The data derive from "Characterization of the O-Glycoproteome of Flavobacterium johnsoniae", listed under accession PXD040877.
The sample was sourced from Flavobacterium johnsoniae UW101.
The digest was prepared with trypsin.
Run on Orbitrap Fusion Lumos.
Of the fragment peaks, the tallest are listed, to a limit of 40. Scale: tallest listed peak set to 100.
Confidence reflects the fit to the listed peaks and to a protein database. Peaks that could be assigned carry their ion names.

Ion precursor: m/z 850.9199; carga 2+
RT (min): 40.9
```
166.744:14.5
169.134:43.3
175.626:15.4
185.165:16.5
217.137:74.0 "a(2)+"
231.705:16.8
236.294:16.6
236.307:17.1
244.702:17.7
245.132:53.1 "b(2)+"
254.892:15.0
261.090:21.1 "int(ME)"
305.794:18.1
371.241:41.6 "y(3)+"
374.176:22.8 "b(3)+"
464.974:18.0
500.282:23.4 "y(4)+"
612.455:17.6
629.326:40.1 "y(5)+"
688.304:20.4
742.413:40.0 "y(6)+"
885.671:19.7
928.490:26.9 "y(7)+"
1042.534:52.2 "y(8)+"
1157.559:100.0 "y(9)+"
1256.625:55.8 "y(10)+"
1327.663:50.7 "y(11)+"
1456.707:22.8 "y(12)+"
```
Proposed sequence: LMEAVDNWIEEPVR
ID confidence: very high
Monoisotopic mass: 1699.8240 Da
Error: +0.8 ppm
Bonds covered: 10 of 13
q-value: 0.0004
Protein's organism: Flavobacterium johnsoniae
Specificity: one end was not made by the enzyme